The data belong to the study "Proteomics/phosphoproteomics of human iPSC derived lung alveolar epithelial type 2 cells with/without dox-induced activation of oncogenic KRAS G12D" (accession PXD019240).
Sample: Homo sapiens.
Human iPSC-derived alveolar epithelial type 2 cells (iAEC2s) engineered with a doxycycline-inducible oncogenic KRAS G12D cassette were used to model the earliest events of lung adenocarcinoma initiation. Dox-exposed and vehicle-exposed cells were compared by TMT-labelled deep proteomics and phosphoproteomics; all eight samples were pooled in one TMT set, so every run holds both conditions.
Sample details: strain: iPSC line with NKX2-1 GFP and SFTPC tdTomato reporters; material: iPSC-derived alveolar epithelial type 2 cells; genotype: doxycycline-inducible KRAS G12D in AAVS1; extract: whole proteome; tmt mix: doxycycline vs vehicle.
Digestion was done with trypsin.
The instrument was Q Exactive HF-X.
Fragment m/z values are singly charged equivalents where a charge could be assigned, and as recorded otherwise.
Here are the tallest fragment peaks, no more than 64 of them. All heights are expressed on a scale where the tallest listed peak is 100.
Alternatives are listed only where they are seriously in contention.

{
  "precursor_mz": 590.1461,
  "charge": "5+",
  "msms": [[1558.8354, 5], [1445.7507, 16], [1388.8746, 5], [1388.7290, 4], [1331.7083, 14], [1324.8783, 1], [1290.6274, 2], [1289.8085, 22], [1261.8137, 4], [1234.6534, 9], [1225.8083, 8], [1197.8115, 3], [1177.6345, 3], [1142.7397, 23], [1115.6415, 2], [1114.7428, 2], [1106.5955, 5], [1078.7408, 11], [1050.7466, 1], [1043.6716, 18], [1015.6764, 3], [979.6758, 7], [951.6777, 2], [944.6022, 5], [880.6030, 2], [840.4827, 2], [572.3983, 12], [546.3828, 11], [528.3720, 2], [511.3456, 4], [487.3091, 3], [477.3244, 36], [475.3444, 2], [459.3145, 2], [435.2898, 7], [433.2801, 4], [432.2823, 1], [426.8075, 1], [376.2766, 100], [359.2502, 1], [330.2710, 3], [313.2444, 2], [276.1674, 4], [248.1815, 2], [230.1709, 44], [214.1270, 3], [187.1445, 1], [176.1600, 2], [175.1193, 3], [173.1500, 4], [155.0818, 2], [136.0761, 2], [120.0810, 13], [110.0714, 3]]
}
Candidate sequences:
1. [TMT6plex]-M[Oxidation]K[TMT6plex]PLVVFVLGGPGAGK[TMT6plex]GTQC[Carbamidomethyl]AR | near certain, 99%
Modified residues: a TMT 6/10/11-plex tag on the N-terminus, oxidation on M1, a TMT 6/10/11-plex tag on K2, a TMT 6/10/11-plex tag on K16 and carbamidomethylation on C20; Elemental formula: C123[13C]12H227N32[15N]3O33S2; Monoisotopic mass: 2945.6916 Da; Mass error: +0.9 ppm; Share of listed intensity explained: 50%; Cleavages seen: 12 of 21; Protein: UMP-CMP kinase (CMPK1, P30085); Residues: 1-22; Taxon: Homo sapiens; Stretches of unproven order: M1-L4, G15-A21
Assignments: 120.0810 (imm F) | 175.1193 (y1) | 230.1709 (tag ion) | 880.6030 (b4-64) | 944.6022 (b4) | 979.6758 (b5-64) | 1015.6764 (a5) | 1043.6716 (b5) | 1078.7408 (b6-64) | 1106.5955 (y8) | 1114.7428 (a6) | 1142.7397 (b6) | 1177.6345 (y9) | 1225.8083 (b7-64) | 1234.6534 (y10) | 1261.8137 (a7) | 1289.8085 (b7) | 1324.8783 (b8-64) | 1331.7083 (y11) | 1388.7290 (y12) | 1388.8746 (b8) | 1445.7507 (y13) | 1558.8354 (y14)